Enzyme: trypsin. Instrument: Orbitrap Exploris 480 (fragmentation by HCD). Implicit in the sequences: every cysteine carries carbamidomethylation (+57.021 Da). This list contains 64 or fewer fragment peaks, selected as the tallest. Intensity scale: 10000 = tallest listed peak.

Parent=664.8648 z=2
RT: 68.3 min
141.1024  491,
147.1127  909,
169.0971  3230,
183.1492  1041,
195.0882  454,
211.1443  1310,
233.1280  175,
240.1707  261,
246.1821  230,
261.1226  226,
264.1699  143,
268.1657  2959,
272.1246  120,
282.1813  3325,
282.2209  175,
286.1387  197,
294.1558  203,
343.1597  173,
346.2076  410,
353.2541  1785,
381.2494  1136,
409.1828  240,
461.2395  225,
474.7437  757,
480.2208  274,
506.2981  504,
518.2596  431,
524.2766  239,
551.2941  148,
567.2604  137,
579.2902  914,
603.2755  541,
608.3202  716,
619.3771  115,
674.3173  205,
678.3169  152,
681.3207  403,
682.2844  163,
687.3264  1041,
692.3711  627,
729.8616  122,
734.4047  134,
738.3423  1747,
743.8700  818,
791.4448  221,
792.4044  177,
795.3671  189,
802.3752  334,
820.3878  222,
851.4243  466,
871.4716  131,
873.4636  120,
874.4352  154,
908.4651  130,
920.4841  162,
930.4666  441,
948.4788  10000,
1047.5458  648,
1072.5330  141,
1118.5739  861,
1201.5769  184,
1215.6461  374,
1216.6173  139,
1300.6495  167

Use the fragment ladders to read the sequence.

With a charge of 2+, the precursor at m/z 664.8648 amounts to 1327.715 Da as a neutral molecule.

y series, read from the C-terminus, starting from water plus a proton (19.018):
y1 147.1127: +128.0949 = K
y3 346.2076: +199.0949 = tentatively A + Q, order unknown
y4 461.2395: +115.0319 = D
y5 518.2596: +57.0201 = G
y6 681.3207: +163.0611 = Y
y7 738.3423: +57.0216 = G
y8 851.4243: +113.0820 = L/I
y9 948.4788: +97.0545 = P
y10 1047.5458: +99.0670 = V
y11 1118.5739: +71.0281 = A
y12 1215.6461: +97.0722 = P
MH+ exceeds the last y ion by 113.08, corresponding to L/I

b-ion ladder, read starting at the N-terminus, from a single proton (1.007):
b2 211.1443: +210.1370 = tentatively L/I + P, order unknown
b3 282.1813: +71.0370 = A
b4 381.2494: +99.0681 = V

Sequence with mass gaps: LPAVPLGYGD{199.0949}K. L stands for leucine or isoleucine, which have the same mass.

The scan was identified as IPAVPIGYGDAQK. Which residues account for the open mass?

199.0949 = AQ (calculated 199.096)
Its calculated mass is 1327.714 Da, and the precursor gives 1327.715.

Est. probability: 99%
Fragment assignments:
  948.48 y(9)
  282.18 b(3)
  169.10 internal PA
  268.17 internal PAV
  353.25 a(4)
  738.34 y(7)
  211.14 b(2)
  381.25 b(4)
  183.15 a(2)
  147.11 y(1)
  1118.57 y(11)
  474.74 y(9)++
  608.32 y(12)++
  1047.55 y(10)
  603.28 internal PIGYGD
  141.10 internal PA-CO
  851.42 y(8)
  930.47 y(9)-H2O
  518.26 y(5)
  346.21 y(3)
  681.32 y(6)
  1215.65 y(12)
  524.28 y(10)++
  461.24 y(4)
  264.17 b(3)-H2O
Another precursor seems to contribute: HGVDAVIVENSHDIPYVK [z=3] - b(2) 195.09, y(2) 246.18, b(3) 294.16, b(4) 409.18, b(5) 480.22, y(4) 506.30, b(6) 579.29, y(5) 619.38, b(7) 692.37, y(6) 734.40, b(8) 791.44, y(7) 871.47, b(9) 920.48, y(10) 1201.58, y(11) 1300.65